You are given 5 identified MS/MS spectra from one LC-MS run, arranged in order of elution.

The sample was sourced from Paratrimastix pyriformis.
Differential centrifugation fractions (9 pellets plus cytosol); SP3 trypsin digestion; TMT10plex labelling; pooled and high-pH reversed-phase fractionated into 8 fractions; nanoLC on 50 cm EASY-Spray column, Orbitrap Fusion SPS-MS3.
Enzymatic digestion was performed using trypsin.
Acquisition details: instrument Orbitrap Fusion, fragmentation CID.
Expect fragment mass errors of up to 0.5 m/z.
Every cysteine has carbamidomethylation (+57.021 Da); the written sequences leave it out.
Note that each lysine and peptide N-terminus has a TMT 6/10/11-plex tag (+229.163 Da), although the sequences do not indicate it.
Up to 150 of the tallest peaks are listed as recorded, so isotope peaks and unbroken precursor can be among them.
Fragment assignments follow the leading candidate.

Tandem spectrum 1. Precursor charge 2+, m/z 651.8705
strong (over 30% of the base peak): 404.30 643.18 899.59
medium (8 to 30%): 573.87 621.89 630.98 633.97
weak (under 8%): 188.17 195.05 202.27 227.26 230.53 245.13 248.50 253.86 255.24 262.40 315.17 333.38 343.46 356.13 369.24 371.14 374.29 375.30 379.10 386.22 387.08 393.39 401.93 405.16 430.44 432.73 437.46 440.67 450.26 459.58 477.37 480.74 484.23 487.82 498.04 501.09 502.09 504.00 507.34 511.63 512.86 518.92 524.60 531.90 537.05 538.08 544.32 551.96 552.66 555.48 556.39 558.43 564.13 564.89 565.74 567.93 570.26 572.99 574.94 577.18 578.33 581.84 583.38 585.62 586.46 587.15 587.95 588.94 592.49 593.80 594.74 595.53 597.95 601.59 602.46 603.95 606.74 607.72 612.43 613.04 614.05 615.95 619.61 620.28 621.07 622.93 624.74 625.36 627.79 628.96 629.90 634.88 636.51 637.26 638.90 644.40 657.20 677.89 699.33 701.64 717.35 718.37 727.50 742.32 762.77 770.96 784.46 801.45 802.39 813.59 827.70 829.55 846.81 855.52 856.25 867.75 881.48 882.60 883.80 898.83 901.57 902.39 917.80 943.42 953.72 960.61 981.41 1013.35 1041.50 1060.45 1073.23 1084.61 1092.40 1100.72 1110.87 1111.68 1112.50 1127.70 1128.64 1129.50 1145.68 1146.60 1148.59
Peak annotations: [(404.30, "y4"), (620.28, "y6 +TD"), (717.35, "y7 +P"), (480.74, "y9++ +SR"), (586.46, "b3 +ISR"), (899.59, "b6 +PTD"), (450.26, "b6++"), (1128.64, "b9 +AAS"), (564.89, "b9++"), (855.52, "y8-H2O"), (881.48, "b6-H2O"), (882.60, "b6-NH3"), (643.18, "precursor-H2O++"), (405.16, "y4 isotope"), (718.37, "y7 isotope"), (1129.50, "b9 isotope")]
Best candidate: ISRPTDAASR (99%)
Modified residues: only the fixed ones | Monoisotopic mass: 1301.7255 Da | Species: Paratrimastix pyriformis

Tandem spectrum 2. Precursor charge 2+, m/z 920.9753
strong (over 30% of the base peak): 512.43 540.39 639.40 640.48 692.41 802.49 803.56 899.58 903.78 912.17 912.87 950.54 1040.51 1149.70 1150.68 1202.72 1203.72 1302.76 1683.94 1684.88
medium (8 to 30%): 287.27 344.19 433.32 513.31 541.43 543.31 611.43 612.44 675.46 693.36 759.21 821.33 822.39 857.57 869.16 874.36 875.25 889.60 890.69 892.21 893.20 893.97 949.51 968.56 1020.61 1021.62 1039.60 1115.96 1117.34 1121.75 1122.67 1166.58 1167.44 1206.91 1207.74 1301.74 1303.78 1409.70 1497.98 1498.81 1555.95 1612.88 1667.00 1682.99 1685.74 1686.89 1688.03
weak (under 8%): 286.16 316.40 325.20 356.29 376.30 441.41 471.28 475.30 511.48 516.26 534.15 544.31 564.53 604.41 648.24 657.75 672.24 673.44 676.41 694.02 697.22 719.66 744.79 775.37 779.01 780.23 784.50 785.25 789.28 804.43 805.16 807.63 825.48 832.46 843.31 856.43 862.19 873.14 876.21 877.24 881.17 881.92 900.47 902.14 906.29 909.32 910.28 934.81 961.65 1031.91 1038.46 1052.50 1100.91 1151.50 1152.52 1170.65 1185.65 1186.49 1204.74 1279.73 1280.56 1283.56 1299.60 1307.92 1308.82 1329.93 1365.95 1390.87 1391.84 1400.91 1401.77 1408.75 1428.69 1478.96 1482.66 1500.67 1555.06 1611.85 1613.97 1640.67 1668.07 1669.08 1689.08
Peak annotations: [(433.32, "y4"), (692.41, "y7 +GTT"), (821.33, "y8 +E"), (1039.60, "y10 +FA"), (1202.72, "y11 +Y"), (1301.74, "y12 +V"), (1497.98, "y14 +PV"), (287.27, "b1 +G"), (344.19, "b2 +G"), (441.41, "b3 +P"), (540.39, "b4 +V"), (639.40, "b5 +V"), (802.49, "b6 +Y"), (949.51, "b7 +F"), (1020.61, "b8 +A"), (1149.70, "b9 +E"), (1206.91, "b10 +G"), (1307.92, "b11 +T"), (1408.75, "b12 +T"), (1667.00, "b15 +SNG"), (516.26, "y5-H2O"), (675.46, "y7-NH3"), (1021.62, "y10-H2O"), (1185.65, "y11-NH3"), (784.50, "b6-H2O"), (1390.87, "b12-H2O"), (316.40, "a2"), (512.43, "a4"), (611.43, "a5"), (912.17, "precursor-H2O++"), (912.87, "precursor-NH3++"), (640.48, "b5 isotope"), (676.41, "y7-NH3 isotope"), (693.36, "y7 isotope"), (1186.49, "y11-NH3 isotope"), (1207.74, "b10 isotope"), (1391.84, "b12-H2O isotope"), (1498.81, "y14 isotope"), (1668.07, "b15 isotope")]
Best candidate: GGPVVYFAEGTTSNGR (99%)
Modified residues: only the fixed ones | Monoisotopic mass: 1839.9318 Da | Species: Paratrimastix pyriformis

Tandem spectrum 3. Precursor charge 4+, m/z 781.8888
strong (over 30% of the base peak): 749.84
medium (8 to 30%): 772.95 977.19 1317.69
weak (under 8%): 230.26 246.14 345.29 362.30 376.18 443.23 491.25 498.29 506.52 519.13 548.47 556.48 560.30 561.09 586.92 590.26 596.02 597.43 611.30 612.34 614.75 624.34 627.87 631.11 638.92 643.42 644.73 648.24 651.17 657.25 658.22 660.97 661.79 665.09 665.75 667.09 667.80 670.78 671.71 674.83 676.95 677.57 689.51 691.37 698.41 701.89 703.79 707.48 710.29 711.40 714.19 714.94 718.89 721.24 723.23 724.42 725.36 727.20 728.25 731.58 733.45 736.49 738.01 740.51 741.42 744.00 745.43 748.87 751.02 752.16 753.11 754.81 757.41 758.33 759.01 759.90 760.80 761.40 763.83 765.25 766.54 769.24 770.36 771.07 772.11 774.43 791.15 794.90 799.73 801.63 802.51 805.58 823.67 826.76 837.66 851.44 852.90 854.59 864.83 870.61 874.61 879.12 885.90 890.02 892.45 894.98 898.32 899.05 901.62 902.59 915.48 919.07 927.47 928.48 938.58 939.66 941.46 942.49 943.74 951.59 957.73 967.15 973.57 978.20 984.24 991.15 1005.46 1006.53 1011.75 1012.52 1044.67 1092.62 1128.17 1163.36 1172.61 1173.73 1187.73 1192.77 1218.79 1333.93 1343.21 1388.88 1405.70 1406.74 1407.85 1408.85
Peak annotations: [(498.29, "y4"), (611.30, "y5 +L"), (870.61, "y7 +CV"), (1012.52, "y9 +AA"), (1172.61, "y10 +C"), (1192.77, "b9"), (977.19, "b17++"), (1408.85, "b11-H2O")]
Best candidate: AGVEVNYMVHPTAPTGVCAACVLGHER (99%)
Modified residues: only the fixed ones | Monoisotopic mass: 3123.5255 Da | Species: Paratrimastix pyriformis

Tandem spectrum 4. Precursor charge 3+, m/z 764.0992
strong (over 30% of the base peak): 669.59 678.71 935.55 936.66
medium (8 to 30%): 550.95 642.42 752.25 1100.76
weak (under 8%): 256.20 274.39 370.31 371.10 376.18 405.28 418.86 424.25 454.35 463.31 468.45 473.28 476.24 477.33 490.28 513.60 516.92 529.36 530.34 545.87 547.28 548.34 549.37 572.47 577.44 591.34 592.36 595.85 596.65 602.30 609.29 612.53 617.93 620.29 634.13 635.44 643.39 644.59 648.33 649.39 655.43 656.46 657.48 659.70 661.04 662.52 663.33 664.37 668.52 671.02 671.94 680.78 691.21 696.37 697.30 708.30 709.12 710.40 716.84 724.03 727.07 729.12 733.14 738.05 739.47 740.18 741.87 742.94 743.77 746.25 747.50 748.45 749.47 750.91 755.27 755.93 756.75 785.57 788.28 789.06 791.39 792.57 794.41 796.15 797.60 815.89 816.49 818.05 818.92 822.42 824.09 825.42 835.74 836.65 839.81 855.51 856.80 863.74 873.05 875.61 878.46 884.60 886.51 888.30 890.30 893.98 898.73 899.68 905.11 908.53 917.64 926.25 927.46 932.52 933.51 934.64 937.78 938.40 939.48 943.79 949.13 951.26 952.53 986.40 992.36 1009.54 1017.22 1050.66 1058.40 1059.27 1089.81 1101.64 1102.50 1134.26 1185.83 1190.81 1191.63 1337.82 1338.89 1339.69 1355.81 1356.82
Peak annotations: [(405.28, "y3 +MVR"), (476.24, "y4 +A"), (547.28, "y5 +A"), (648.33, "y6 +T"), (747.50, "y7 +V"), (1100.76, "y11"), (550.95, "y11++"), (1355.81, "y14 +PGT"), (678.71, "y14++"), (642.42, "b4"), (836.65, "b6 +PP"), (935.55, "b7 +V"), (1190.81, "b10 +PGT"), (595.85, "b10++"), (943.79, "b18++"), (256.20, "y2-H2O"), (669.59, "y14-H2O++"), (671.02, "b12-H2O++"), (643.39, "b4 isotope"), (649.39, "y6 isotope"), (936.66, "b7 isotope"), (1101.64, "y11 isotope"), (1356.82, "y14 isotope")]
Best candidate: LADLPPVPGTPAGQVTAAMVR (99%)
Modified residues: only the fixed ones | Monoisotopic mass: 2289.2718 Da | Species: Paratrimastix pyriformis

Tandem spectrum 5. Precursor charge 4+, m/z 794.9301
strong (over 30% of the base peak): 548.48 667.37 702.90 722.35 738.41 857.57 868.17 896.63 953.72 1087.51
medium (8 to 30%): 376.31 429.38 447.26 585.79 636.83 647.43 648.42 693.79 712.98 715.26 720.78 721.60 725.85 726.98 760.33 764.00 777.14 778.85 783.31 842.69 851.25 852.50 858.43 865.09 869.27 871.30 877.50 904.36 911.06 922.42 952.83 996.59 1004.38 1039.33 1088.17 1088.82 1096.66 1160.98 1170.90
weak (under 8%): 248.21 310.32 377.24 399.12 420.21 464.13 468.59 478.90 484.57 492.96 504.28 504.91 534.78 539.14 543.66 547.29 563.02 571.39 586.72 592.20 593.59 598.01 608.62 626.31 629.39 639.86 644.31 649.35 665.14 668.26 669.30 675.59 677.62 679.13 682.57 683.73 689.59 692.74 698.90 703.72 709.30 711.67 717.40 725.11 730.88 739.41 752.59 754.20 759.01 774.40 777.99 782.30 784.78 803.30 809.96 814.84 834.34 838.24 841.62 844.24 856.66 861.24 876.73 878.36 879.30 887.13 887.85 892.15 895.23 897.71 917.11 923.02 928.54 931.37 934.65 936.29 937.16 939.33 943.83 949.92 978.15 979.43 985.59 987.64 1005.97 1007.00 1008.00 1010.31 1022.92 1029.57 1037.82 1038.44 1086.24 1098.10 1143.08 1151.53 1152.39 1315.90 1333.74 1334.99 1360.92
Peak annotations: [(376.31, "y1 +K"), (447.26, "y2 +A"), (548.48, "y3 +T"), (647.43, "y4 +V"), (857.57, "y6 +PL"), (985.59, "y7 +Q"), (636.83, "y10++ +STV"), (722.35, "y12++ +GI"), (922.42, "y16++"), (1004.38, "y17++ +Y"), (1170.90, "y20++ +VAY"), (1333.74, "b9"), (667.37, "b9++"), (702.90, "b10++ +A"), (738.41, "b11++ +A"), (868.17, "b13++ +QM"), (896.63, "b14++ +G"), (952.83, "b15++ +I"), (996.59, "b16++ +S"), (1096.66, "b18++ +TV"), (629.39, "y4-H2O"), (712.98, "y12-H2O++"), (842.69, "y14-H2O++"), (1087.51, "b18-H2O++"), (429.38, "y6++ or y2-H2O"), (648.42, "y4 isotope"), (858.43, "y6 isotope")]
Best candidate: ETFETVAYYAAQMGISTVQPLVTAK (99%)
Modified residues: only the fixed ones | Monoisotopic mass: 3175.6881 Da | Species: Paratrimastix pyriformis